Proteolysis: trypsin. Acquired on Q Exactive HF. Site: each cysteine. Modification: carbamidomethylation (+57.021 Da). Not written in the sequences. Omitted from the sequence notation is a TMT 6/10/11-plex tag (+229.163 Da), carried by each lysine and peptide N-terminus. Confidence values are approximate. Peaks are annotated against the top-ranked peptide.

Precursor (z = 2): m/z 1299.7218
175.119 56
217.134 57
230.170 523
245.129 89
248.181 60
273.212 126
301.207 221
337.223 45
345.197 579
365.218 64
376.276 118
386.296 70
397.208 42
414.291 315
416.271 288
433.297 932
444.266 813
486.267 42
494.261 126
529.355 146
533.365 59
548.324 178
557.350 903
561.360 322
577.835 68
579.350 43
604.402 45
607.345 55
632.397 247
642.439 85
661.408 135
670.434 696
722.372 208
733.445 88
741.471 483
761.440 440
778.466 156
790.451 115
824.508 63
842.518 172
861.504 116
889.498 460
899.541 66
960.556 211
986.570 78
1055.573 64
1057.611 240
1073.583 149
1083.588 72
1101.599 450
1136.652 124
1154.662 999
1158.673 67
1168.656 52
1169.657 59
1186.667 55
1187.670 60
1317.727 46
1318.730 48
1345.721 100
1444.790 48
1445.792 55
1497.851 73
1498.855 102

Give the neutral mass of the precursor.
Mass (neutral) 2597.429 Da, computed as (m/z − 1.00728) × 2.

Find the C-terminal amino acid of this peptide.
That is lysine (K).

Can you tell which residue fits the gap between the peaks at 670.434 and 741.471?
Gap: 71.037 | Match: alanine (A) | Residue mass: 71.037

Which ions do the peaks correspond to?
  1154.66 y9
  433.30 y2
  557.35 b3
  444.27 b2
  670.43 b4
  345.20 b1
  230.17 cleaved tag
  741.47 b5
  1101.60 b9
  416.27 a2
  1057.61 y8
  960.56 y7
  548.32 y3
  842.52 b6
  529.36 a3
  661.41 y4
  494.26 internal PPGIE
  1136.65 y9-H2O
  376.28 y1
  790.45 y5
  1498.86 y12 isotope
  1345.72 b11
  245.13 internal PF
  642.44 a4
  986.57 b8
  1497.85 y12
  1083.59 b9-H2O
  899.54 b7
  365.22 internal PPGI
  824.51 b6-H2O
  217.13 internal PF-CO
  1445.79 b12 isotope
  607.35 internal PPGIEI
  1444.79 b12
  1318.73 a11 isotope
  1317.73 a11
  397.21 internal PGIE

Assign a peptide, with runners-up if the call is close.
1. DVILATGSDPFVPPGIEIDGK (0.99)